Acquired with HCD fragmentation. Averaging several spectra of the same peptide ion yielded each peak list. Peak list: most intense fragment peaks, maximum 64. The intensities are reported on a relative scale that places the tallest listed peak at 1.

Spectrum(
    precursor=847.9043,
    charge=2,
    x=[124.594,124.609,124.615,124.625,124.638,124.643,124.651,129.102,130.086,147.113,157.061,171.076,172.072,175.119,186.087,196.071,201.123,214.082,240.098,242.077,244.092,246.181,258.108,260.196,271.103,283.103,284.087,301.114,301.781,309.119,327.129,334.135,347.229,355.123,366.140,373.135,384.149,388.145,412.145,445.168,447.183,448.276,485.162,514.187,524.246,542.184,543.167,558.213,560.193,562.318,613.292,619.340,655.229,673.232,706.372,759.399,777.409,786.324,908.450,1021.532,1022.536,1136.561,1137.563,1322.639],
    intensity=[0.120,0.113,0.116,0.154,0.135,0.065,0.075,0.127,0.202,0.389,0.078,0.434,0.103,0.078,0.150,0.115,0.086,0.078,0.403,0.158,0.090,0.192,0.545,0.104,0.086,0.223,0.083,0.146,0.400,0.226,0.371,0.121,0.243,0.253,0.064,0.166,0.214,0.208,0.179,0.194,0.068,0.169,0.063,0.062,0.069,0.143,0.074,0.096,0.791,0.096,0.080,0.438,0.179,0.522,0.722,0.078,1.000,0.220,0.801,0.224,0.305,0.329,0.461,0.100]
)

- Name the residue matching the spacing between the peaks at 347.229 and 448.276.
  The interval measures 101.047 and matches threonine (T), residue mass 101.048.

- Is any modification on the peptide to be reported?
  No, none to report.

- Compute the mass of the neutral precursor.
  The value is 1693.794 Da, the product of (m/z − 1.00728) and 2.

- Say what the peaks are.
  147.11: y1
246.18: y2
347.23: y3
448.28: y4
562.32: y5
619.34: y6
706.37: y7
777.41: y8
908.45: y9
1021.53: y10
1136.56: y11
129.10: y1-H2O
130.09: y1-NH3
759.40: y8-H2O
301.11: int. GQD
388.15: int. SGQD
1137.56: y11 iso1

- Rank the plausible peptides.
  {"AAGSSGQDLMASGNTTVK": 0.99}

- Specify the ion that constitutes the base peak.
  The peak at m/z 777.409 is y8: the last 8 residues (ASGNTTVK), charge 1+.

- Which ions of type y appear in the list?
  y1, y2, y3, y4, y5, y6, y7, y8, y9, y10 and y11.

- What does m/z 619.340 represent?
  The peak at m/z 619.340 is the ion y6, which here means the last 6 residues (GNTTVK), charge 1+.